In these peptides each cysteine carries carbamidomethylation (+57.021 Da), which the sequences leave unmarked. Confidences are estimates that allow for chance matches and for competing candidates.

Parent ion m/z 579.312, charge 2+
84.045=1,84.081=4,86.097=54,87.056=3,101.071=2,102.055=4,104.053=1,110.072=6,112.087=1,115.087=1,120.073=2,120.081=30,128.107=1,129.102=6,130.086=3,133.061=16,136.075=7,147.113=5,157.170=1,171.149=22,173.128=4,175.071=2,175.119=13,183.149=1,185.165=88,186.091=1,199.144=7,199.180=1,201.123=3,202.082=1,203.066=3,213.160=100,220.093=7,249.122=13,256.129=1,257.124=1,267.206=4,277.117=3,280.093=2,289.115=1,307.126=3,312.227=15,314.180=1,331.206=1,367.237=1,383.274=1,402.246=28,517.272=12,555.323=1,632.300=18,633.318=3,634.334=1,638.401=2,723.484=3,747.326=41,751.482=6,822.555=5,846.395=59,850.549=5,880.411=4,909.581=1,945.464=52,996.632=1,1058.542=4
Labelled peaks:
ion	m/z
b2	213.160
a2	185.165
y8	846.395
imm L/I	86.097
y9	945.464
y7	747.326
y4	402.246
int. VV-CO	171.149
y6	632.300
b3	312.227
y1	175.119
y5	517.272
int. VV	199.144
y10	1058.542
y3-NH3	314.180
imm R-NH3	112.087
y3	331.206
Top candidate: VLVVDDDAGVR
Match confidence: confident, 99%
Not ruled out: n/a
Elemental formula: C49H84N14O18
Calculated mass: 1156.6088 Da
Matched intensity: 74%
Protein: Sigma-54 dependent DNA-binding reponse regulator (MXAN_3811, Q1D5T0)
Position in protein: 13-23
Neutral mass: 1156.609 Da
Order not fixed by the main ion series: G9-V10

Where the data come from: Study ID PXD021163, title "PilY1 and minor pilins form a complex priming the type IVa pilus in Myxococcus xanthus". Biological source: Myxococcus xanthus DK 1622. Cells lysed in 2% SLS at 95 °C, reduced (TCEP), alkylated (iodoacetamide), acetone precipitated, trypsin digested, C18 desalted; nanoLC C18 120 min gradient on Q Exactive Plus, data-dependent MS/MS, label-free quantification (iBAQ). Experimental condition: strain: DK1622 derivative. Cleaved with trypsin.